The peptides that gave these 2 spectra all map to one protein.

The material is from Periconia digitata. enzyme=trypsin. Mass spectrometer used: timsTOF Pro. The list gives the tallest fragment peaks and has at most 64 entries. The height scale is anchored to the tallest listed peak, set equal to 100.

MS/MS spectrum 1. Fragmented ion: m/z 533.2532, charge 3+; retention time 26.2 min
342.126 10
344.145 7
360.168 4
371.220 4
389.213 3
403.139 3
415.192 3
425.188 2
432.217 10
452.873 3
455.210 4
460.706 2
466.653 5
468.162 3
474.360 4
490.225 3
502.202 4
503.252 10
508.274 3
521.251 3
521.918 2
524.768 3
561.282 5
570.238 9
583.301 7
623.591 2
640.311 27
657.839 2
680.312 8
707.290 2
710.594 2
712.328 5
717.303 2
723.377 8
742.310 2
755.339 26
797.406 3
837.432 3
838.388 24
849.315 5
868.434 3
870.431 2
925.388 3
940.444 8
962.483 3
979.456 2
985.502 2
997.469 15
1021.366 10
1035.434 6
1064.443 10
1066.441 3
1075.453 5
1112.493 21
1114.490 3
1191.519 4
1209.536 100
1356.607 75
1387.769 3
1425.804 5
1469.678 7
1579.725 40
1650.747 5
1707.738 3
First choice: QLFPDEIDHAAADR
Certainty: confident, 99%
What each peak is: 342.126 (internal-PDE), 389.213 (b3), 415.192 (y4-NH3), 432.217 (y4), 452.873 (y12+++), 455.210 (internal-PDEI), 490.225 (y9-H2O++), 503.252 (y5), 570.238 (internal-PDEID), 640.311 (y6), 707.290 (internal-PDEIDH), 712.328 (b13++), 755.339 (y7), 868.434 (y8), 940.444 (b8-H2O), 979.456 (y9-H2O), 997.469 (y9), 1112.493 (y10), 1191.519 (y11-H2O), 1209.536 (y11), 1356.607 (y12), 1469.678 (y13)

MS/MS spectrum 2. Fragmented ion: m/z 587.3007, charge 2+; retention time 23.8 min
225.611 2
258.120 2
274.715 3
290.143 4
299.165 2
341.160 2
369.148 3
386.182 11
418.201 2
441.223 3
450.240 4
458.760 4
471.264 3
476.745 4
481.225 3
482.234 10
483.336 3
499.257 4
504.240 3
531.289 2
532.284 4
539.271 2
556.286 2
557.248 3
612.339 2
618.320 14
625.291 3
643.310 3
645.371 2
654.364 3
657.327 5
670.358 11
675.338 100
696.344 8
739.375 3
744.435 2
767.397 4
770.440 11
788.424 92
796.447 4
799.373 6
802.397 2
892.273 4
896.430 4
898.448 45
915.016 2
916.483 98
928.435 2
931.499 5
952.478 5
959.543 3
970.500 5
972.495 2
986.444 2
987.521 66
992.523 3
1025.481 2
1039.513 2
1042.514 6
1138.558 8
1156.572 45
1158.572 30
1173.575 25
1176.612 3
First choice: WAQLGSLQDR
Certainty: confident, 99%
What each peak is: 258.120 (b2), 290.143 (y2), 386.182 (b3), 418.201 (y3), 450.240 (y8-NH3++), 482.234 (b4-NH3), 499.257 (b4), 531.289 (y4), 556.286 (b5), 618.320 (y5), 643.310 (b6), 657.327 (y6-H2O), 675.338 (y6), 739.375 (b7-NH3), 788.424 (y7), 916.483 (y8), 970.500 (y9-NH3), 987.521 (y9)

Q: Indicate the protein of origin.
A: Tail specific protease domain-containing protein (PDIGIT_LOCUS8955, A0A9W4UJK1).

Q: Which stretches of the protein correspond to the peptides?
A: WAQLGSLQDR (214-223), QLFPDEIDHAAADR (417-430).

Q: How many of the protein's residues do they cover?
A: In residues: 24 of 766, or 3%.